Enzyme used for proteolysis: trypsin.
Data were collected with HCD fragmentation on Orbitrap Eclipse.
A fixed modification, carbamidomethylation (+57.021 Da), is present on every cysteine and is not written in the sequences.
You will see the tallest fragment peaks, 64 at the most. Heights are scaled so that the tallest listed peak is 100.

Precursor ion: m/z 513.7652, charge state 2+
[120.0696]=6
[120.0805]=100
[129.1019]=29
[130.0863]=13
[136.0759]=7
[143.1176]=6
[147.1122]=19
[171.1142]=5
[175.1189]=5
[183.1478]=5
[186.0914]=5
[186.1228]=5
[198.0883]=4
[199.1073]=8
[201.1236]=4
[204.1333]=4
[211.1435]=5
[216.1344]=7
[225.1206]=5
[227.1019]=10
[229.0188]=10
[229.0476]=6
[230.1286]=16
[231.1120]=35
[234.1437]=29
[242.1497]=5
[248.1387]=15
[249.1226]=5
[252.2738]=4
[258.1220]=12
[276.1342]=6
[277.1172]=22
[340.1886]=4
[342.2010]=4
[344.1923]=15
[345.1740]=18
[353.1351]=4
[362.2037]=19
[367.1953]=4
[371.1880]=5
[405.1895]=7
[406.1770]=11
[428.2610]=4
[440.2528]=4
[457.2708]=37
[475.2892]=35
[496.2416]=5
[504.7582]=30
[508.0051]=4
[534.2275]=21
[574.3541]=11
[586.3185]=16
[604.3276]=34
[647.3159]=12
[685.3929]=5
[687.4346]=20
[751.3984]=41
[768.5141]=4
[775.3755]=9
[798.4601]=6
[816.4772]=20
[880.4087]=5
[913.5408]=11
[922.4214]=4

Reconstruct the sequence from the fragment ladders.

The precursor has m/z 513.7652 and charge 2+, which gives a neutral mass of 1025.516 Da.

y ladder from the C-terminus, baseline water + proton = 19.018:
y1 147.1122: +128.0944 = K
y2 234.1437: +87.0315 = S
y3 362.2037: +128.0600 = Q
y4 475.2892: +113.0855 = L/I
y5 604.3276: +129.0384 = E
y6 751.3984: +147.0708 = F
MH+ exceeds the last y ion by 275.12, corresponding to a mass that would fit F + Q, or K + M(+15.99)

b series, reading in from the N-terminus, initial value a proton (1.007):
b2 276.1342: +275.1269 = a mass that would fit F + Q, or K + M(+15.99)
b 880.4087: +604.2745 = a gap, not read here
Delta (MH+ - H2O - last b): 128.10 = K

These singly charged ions give only part of the sequence: (275.1269 Da)FELQSK. L = Leu or Ile.

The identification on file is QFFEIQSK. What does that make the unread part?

275.1269: QF, 275.127 by calculation
The whole peptide comes to 1025.518 Da, against 1025.516 measured.

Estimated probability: 99%
Interpreted peaks:
y1 147.1122
y2 234.1437
y3 362.2037
y4 475.2892
y5 604.3276
y6 751.3984
b2 276.1342
b7 880.4087
y1-H2O 129.1019
y1-NH3 130.0863
y2-H2O 216.1344
y3-H2O 344.1923
y3-NH3 345.1740
y4-H2O 457.2708
y5-H2O 586.3185
y6-H2O++ 367.1953
b2-H2O 258.1220
b3-H2O 405.1895
b3-NH3 406.1770
b4-H2O 534.2275
b5-H2O 647.3159
b6-H2O 775.3755
a2 248.1387
prec-H2O++ 504.7582
int IQ 242.1497
int FE-CO 249.1226
int FE 277.1172
Imm-F 120.0805